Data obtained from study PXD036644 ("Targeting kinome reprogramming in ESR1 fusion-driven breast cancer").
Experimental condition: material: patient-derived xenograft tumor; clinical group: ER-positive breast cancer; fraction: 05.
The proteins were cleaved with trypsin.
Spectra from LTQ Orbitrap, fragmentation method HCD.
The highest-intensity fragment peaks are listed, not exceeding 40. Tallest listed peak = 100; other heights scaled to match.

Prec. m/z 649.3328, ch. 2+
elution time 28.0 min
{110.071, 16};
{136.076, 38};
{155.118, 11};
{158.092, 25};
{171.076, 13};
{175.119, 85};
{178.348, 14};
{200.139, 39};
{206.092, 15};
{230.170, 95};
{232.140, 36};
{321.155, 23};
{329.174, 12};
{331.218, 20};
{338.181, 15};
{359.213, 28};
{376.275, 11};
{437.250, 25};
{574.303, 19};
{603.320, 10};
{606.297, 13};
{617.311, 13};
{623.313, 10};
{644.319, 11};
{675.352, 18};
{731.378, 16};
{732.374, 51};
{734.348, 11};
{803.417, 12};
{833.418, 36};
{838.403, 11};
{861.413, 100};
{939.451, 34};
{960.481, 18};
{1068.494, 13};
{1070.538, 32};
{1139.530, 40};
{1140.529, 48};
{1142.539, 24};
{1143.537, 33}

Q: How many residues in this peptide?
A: Its length is 9 residues.

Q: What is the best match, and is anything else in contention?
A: [+229.1629]-ETNTGEVYR [confident]

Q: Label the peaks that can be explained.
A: 175.12 y1; 338.18 y2; 437.25 y3; 623.31 y5; 838.40 y7; 939.45 y8; 359.21 b1; 574.30 b3; 675.35 b4; 732.37 b5; 861.41 b6; 960.48 b7; 158.09 y1-NH3; 321.16 y2-NH3; 331.22 a1; 833.42 a6; 136.08 immonium Y; 230.17 intact tag

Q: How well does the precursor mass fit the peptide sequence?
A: Taking 649.3329 as the calculated m/z, the error equals -0.2 ppm.

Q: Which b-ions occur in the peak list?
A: b1, b3, b4, b5, b6 and b7.

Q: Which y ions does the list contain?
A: y1, y2, y3, y5, y7 and y8.

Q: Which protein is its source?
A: Small nuclear ribonucleoprotein Sm D3 (SNRPD3, P62318, Homo sapiens), residues 21 to 29; number of other genes with the same peptide: 1.